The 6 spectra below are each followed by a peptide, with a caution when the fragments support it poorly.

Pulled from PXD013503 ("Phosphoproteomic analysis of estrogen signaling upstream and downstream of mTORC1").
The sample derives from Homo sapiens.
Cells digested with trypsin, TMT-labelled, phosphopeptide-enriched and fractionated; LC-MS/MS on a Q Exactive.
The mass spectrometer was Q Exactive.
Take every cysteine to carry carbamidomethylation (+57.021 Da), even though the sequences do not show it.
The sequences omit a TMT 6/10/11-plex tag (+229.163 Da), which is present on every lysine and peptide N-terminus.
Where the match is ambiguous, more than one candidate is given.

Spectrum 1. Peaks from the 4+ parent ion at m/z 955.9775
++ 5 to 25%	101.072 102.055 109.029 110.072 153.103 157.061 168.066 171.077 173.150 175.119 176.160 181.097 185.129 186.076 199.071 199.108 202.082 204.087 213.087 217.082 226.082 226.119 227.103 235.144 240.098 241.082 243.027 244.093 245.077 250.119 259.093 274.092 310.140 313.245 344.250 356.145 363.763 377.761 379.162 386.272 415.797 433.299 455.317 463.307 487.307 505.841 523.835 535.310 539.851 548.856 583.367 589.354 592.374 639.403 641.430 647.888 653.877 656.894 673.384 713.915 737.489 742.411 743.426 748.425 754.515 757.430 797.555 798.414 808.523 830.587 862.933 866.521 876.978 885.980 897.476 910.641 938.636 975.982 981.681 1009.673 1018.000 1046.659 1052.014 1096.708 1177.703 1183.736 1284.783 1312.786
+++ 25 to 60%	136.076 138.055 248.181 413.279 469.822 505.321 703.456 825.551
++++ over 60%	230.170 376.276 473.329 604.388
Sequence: none found

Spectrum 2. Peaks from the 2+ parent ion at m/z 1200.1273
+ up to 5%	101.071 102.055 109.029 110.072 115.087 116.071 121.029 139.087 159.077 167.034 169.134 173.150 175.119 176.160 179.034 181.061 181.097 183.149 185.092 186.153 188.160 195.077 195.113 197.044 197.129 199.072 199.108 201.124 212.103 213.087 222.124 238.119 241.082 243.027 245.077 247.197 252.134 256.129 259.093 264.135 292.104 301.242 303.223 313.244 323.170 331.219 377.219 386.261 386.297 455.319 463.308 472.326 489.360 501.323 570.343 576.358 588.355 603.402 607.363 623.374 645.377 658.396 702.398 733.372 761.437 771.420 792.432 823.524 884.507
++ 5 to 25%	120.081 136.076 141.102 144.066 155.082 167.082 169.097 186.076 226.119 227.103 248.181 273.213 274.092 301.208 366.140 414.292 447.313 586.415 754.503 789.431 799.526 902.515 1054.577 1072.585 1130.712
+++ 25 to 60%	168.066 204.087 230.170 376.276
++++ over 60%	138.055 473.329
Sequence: no confident match

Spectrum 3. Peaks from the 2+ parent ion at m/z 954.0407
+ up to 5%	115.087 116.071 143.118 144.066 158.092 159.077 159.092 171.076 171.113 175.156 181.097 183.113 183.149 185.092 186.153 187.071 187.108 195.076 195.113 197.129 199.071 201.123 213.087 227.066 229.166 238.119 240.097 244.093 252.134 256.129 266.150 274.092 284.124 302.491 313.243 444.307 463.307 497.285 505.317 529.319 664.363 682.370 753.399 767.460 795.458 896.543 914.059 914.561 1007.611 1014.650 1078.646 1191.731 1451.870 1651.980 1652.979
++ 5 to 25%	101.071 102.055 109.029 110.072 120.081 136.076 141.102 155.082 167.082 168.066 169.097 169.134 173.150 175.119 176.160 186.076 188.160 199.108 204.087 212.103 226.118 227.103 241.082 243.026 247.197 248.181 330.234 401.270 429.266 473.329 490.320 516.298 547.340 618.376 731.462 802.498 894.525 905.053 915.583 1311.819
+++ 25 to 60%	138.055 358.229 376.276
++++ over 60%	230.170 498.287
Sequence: QAS(+79.97)PSIVIALAGNK (confidence 0.90); alternatively QASPS(+79.97)IVIALAGNK (confidence 0.10)
Same sequence; the site is what is uncertain.
Theoretical neutral mass: 1906.0695 Da
Precursor error: -1.4 ppm
Explained intensity: 52%
Bonds covered: 11 of 13
Annotation (top candidate):
376.276,y1
490.320,y2
547.340,y3
618.376,y4
731.462,y5
802.498,y6
915.583,y7
1014.650,y8
1311.819,y11
358.229,b1
429.266,b2
1451.870,y13-98
498.287,b3-98
682.370,b5-98
795.458,b6-98
894.525,b7-98
1007.611,b8-98
1078.646,b9-98
1191.731,b10-98
330.234,a1
401.270,a2
905.053,precursor-98^2+
101.071,Imm-Q
230.170,cleaved tag

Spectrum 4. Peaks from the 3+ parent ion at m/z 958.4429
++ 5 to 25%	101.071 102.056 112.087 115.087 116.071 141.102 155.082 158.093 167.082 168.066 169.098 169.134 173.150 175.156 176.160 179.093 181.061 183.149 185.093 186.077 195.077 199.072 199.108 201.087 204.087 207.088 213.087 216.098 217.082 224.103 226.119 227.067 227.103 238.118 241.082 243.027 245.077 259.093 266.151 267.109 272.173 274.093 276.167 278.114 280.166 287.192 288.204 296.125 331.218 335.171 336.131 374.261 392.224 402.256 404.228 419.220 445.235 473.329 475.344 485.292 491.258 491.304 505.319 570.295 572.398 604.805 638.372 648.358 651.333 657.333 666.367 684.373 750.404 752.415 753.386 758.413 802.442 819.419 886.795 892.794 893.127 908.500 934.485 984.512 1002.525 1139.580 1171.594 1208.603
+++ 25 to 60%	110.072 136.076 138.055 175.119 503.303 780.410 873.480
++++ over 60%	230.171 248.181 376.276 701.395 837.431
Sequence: unassigned

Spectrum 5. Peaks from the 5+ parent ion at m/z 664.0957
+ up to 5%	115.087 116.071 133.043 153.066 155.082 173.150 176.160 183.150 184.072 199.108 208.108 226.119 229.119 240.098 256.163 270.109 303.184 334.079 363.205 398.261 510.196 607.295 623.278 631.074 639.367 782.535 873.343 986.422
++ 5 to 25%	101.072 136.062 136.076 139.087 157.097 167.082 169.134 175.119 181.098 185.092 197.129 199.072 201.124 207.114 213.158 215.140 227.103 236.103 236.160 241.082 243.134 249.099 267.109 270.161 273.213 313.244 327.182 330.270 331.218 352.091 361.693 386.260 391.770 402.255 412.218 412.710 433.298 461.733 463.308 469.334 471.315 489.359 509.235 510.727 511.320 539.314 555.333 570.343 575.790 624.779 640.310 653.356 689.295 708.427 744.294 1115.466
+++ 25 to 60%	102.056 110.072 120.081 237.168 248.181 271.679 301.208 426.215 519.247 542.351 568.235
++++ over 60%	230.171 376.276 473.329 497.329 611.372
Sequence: not identified

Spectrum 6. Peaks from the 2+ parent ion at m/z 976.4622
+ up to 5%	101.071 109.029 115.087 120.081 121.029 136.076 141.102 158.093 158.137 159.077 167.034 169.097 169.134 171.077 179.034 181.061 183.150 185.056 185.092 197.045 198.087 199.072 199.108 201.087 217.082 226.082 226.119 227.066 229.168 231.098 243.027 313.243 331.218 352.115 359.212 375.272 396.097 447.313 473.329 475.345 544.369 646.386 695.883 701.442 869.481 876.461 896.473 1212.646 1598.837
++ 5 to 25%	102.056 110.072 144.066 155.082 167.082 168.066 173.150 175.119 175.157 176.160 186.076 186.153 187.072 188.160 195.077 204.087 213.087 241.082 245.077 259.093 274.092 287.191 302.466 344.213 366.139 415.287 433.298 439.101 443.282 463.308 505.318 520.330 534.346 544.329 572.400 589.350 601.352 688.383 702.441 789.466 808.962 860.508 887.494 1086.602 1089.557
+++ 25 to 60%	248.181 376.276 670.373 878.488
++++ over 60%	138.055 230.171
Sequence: GGVTGS(+79.97)PEASIS(+79.97)GSK (confidence 0.95)
Theoretical neutral mass: 1950.9106 Da
Precursor error: -0.4 ppm
Explained intensity: 36%
Bonds covered: 8 of 14
Annotation:
376.276,y1
463.308,y2
520.330,y3
287.191,b1
344.213,b2
443.282,b3
544.329,b4
601.352,b5
589.350,y4-98
702.441,y5-98
789.466,y6-98
860.508,y7-98
1086.602,y9-98
670.373,b6-98
896.473,b8-98
415.287,a3
102.056,Imm-E
230.171,cleaved tag